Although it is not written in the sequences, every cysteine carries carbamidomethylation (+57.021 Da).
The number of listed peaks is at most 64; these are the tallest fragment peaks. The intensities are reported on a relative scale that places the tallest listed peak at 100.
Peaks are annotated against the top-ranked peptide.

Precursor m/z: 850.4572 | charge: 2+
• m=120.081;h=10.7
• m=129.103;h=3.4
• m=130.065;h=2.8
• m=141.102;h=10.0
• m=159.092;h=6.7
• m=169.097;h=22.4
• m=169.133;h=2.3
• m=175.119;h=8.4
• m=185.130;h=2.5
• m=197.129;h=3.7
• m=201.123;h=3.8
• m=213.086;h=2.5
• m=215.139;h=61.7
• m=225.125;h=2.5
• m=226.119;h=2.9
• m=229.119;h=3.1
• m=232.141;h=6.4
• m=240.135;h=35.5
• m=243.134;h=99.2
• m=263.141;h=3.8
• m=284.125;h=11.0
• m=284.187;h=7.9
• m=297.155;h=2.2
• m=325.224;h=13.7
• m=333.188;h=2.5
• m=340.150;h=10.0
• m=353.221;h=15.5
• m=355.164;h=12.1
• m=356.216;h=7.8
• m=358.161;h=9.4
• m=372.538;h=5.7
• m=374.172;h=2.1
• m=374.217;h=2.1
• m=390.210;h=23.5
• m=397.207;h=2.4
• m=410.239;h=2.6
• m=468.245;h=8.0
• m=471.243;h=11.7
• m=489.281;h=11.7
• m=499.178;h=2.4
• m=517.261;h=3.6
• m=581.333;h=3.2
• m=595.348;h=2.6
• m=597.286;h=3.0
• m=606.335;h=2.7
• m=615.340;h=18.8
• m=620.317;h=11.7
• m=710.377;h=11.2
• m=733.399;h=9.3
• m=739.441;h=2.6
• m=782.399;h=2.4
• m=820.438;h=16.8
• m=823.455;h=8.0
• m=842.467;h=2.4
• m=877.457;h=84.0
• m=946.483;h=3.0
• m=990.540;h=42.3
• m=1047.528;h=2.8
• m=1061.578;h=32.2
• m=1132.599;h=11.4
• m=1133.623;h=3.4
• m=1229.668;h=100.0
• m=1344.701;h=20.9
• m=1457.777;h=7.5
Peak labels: y1 175.119 | y2 232.141 | y3 333.188 | y4 390.210 | y5 489.281 | y6 620.317 | y7 733.399 | y8 820.438 | y9 877.457 | y10 990.540 | y11 1061.578 | y13 1229.668 | y13^2 615.340 | y14 1344.701 | y15 1457.777 | b2 243.134 | b3 356.216 | b4 471.243 | b7 710.377 | b8 823.455 | y13-H2O^2 606.335 | b2-H2O 225.125 | a2 215.139 | int PA-CO 141.102 | int PA 169.097 | int AL 185.130 | int SL 201.123 | int DP 213.086 | int LD 229.119 | int PAA 240.135 | int DPA 284.125 | int ELD-H2O 340.150 | int PAAL 353.221 | int DPAA 355.164 | int ELD 358.161 | int LDPA 397.207 | int PAALG 410.239
Call: LELDPAALGSLMVGTGR
Estimated confidence: 0.99
Chemical formula: C73H126N20O24S
Monoisotopic mass: 1698.8975 Da
Precursor mass error: +1.4 ppm
Matched intensity: 86%
Taxon: Myxococcus xanthus
Observed mass: 1698.900 Da

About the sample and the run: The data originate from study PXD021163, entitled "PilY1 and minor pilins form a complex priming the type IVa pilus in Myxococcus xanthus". Sample organism: Myxococcus xanthus DK 1622. Experimental condition: strain: DK1622 derivative. Proteolysis was carried out with trypsin. Instrument = Q Exactive.